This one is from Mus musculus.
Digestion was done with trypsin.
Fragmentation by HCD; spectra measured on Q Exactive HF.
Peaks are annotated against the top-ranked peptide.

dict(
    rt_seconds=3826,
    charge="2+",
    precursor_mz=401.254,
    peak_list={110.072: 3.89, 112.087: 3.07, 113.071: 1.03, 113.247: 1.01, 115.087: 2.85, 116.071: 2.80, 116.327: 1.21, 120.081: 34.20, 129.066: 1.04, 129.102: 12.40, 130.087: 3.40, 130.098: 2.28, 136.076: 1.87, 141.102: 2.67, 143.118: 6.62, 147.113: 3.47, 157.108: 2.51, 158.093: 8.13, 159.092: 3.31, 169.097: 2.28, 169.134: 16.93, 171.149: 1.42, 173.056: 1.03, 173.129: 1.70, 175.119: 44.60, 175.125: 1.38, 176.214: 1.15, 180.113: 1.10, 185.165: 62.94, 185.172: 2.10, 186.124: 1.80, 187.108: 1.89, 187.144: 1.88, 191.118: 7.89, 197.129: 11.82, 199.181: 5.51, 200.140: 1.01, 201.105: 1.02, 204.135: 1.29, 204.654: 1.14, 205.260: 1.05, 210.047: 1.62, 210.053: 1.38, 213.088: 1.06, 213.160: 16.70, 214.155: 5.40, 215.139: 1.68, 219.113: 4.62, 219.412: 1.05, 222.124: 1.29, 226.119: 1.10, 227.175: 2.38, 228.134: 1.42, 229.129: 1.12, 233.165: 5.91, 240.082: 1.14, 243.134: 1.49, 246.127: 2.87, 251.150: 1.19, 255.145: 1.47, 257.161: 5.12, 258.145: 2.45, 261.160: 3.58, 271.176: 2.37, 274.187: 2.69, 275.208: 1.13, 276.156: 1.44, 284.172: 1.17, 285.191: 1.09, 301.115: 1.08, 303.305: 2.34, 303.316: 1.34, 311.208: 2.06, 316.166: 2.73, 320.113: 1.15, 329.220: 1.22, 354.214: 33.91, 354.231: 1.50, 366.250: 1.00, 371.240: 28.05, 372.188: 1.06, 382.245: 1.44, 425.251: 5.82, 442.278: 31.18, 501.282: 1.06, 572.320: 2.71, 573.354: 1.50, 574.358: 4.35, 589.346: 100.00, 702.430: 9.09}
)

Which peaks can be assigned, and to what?
y1 175.12
y2 274.19
y3 371.24
y4 442.28
y5 589.35
y6 702.43
b2 213.16
y1-H2O 157.11
y1-NH3 158.09
y2-NH3 257.16
y3-NH3 354.21
y4-NH3 425.25
y5-NH3 572.32
a2 185.17
int. AP-CO 141.10
int. AP 169.10
int. PV-CO 169.13
int. FA-CO 191.12
int. PV 197.13
int. FA 219.11
int. LF-CO 233.17
int. LF 261.16
int. FAP 316.17
immonium R-NH3 112.09
immonium F 120.08

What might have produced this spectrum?
VLFAPVR
Match confidence: 99%